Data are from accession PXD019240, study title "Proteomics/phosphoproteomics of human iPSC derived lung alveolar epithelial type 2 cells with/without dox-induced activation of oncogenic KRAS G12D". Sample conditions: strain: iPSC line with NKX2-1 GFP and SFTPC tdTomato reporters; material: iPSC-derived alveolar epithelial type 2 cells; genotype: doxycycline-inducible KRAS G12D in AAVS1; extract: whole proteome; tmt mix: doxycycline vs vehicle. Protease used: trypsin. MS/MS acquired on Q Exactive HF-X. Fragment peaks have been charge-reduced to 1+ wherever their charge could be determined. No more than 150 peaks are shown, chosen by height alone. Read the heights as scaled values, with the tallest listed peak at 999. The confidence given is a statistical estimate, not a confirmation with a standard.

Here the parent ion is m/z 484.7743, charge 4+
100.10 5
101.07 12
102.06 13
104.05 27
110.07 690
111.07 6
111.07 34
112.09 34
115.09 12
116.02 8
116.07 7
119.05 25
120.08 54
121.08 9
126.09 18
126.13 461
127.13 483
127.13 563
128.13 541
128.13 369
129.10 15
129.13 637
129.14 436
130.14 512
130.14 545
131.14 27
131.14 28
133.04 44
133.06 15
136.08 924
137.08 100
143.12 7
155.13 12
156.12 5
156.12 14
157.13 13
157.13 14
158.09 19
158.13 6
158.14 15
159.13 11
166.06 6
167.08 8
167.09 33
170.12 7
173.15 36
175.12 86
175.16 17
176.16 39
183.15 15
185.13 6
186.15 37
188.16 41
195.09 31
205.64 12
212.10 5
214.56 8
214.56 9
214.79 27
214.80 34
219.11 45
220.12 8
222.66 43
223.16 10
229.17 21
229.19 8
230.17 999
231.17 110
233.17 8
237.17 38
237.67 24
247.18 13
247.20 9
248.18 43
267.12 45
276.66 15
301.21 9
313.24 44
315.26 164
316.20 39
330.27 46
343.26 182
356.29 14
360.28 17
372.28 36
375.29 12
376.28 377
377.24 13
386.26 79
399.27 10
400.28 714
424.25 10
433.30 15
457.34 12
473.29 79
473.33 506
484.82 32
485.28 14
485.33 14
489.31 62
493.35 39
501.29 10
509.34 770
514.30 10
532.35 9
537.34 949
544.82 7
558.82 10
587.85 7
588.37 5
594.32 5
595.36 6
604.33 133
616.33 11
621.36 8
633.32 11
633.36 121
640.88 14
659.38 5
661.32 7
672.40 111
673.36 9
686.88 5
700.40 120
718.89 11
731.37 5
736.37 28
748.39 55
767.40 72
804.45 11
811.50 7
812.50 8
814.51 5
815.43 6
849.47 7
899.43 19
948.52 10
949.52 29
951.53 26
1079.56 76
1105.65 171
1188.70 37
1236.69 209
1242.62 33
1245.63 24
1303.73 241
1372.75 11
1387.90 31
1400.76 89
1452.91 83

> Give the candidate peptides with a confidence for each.
[TMT6plex]-IGHYMK[TMT6plex]DC[Carbamidomethyl]PK[TMT6plex]
Match confidence: 99%

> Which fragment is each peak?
[(104.05, "imm. M"), (110.07, "imm. H"), (111.07, "imm. H iso1"), (126.13, "reporter ion"), (127.13, "reporter ion"), (127.13, "reporter ion"), (128.13, "reporter ion"), (128.13, "reporter ion"), (129.13, "reporter ion"), (129.14, "reporter ion"), (130.14, "reporter ion"), (130.14, "reporter ion"), (131.14, "reporter ion"), (131.14, "reporter ion"), (133.04, "imm. C(cam)"), (136.08, "imm. Y"), (137.08, "imm. Y iso1"), (167.09, "internal GH-CO"), (195.09, "internal GH"), (230.17, "intact tag"), (231.17, "intact tag iso1"), (237.17, "y2(2+)"), (237.67, "y2(2+) iso1"), (315.26, "a1"), (343.26, "b1"), (372.28, "a2"), (376.28, "y1"), (400.28, "b2"), (473.29, "internal K[TMT6plex]D"), (473.33, "y2"), (509.34, "a3"), (537.34, "b3"), (604.33, "internal MK[TMT6plex]D"), (616.33, "y3-NH3"), (633.32, "internal K[TMT6plex]DC[Carbamidomethyl]"), (633.36, "y3"), (672.40, "a4"), (700.40, "b4"), (731.37, "y4-NH3"), (748.39, "y4"), (767.40, "internal YMK[TMT6plex]D"), (1105.65, "y5"), (1188.70, "b6"), (1236.69, "y6"), (1303.73, "b7")]

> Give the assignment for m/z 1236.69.
m/z 1236.69 represents y6, namely the last 6 residues (MKDCPK), charge 1+.